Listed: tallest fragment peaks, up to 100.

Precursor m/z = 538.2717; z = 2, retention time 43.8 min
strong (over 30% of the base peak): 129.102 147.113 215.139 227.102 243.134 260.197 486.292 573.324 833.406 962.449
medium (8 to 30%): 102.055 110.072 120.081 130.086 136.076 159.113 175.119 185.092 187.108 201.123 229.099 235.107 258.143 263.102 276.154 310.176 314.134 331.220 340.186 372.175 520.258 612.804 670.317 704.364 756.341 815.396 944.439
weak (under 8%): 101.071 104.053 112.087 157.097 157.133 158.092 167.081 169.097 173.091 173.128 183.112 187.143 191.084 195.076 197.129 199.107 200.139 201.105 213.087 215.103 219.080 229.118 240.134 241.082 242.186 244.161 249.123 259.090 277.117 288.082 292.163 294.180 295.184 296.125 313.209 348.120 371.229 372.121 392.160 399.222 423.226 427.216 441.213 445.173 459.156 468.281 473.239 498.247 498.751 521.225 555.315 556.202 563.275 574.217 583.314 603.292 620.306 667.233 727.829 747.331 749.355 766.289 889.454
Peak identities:
| m/z | ion |
|---|---|
| 215.139 | a(2) |
| 486.292 | y(4) |
| 833.406 | y(7) |
| 243.134 | b(2) |
| 129.102 | y(1)-H2O |
| 147.113 | y(1) |
| 962.449 | y(8) |
| 573.324 | y(5) |
| 260.197 | y(2) |
| 227.102 | PE internal |
| 704.364 | y(6) |
| 340.186 | PEL internal |
| 102.055 | Imm-E |
| 130.086 | y(1)-NH3 |
| 314.134 | SPE internal |
| 815.396 | y(7)-H2O |
| 944.439 | y(8)-H2O |
| 372.175 | b(3) |
| 185.092 | SP internal |
| 157.097 | SP-CO internal |
| 259.090 | EE internal |
| 427.216 | SPEL internal |
| 199.107 | PE-CO internal |
| 104.053 | Imm-M |
| 242.186 | y(2)-H2O |
| 555.315 | y(5)-H2O |
| 241.082 | EE-H2O internal |
| 371.229 | y(3)-H2O |
| 468.281 | y(4)-H2O |
| 296.125 | SPE-H2O internal |
| 219.080 | MS internal |
| 167.081 | SP-H2O internal |
| 191.084 | MS-CO internal |
| 445.173 | EMSP internal |
| 348.120 | EMS internal |
Rank 1: IEEMSPELK (secure)
Modifications: none
Molecular formula: C46H78N10O17S
Theoretical neutral mass: 1074.5267 Da
Precursor mass error: +2.0 ppm
Share of listed intensity explained: 62%
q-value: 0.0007

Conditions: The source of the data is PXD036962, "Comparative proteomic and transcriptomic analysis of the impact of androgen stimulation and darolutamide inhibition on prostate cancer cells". Organism of origin: Homo sapiens. Experimental condition: strain: VCaP; material: prostate cancer cell line. For digestion, trypsin was used. Instrument and fragmentation method: Q Exactive Plus, HCD.